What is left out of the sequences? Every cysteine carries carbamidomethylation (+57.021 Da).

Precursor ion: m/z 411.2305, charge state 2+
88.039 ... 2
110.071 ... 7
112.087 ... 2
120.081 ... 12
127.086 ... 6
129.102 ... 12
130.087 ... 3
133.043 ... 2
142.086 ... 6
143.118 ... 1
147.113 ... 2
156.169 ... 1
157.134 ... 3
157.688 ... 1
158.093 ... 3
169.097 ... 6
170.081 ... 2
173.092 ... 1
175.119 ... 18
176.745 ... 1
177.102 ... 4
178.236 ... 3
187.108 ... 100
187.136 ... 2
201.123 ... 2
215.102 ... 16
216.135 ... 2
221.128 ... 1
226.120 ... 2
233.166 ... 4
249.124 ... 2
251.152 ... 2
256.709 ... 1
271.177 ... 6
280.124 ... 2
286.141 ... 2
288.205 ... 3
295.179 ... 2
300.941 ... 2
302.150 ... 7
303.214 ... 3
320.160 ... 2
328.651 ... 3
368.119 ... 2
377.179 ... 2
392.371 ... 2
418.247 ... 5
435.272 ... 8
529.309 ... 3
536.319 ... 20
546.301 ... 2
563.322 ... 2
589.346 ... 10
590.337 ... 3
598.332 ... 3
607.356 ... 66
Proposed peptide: DVATFLR (0.98)
Modified residues: none
Calculated mass: 820.4443 Da
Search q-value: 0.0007
Precursor neutral mass: 820.446 Da
Peaks accounted for:
- 175.119: y1
- 288.205: y2
- 435.272: y3
- 536.319: y4
- 607.356: y5
- 215.102: b2
- 286.141: b3
- 158.093: y1-NH3
- 271.177: y2-NH3
- 418.247: y3-NH3
- 589.346: y5-H2O
- 295.179: y5-H2O^2+
- 88.039: a1
- 187.108: a2
- 173.092: internal-AT
- 221.128: internal-TF-CO
- 249.124: internal-TF
- 302.150: internal-ATF-H2O
- 320.160: internal-ATF
- 112.087: imm(R-NH3)
- 120.081: imm(F)

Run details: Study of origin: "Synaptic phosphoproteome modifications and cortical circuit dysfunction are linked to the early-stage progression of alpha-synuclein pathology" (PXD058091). Species: Mus musculus. Experimental condition: strain: C57; material: sensorimotor cortex homogenate; treatment: monomeric alpha-synuclein (control); time: 3 months post-injection; extract: phosphopeptide enrichment (PolyMAC). The protein sample was treated with trypsin for digestion. Spectra from Orbitrap Fusion Lumos, fragmentation method HCD.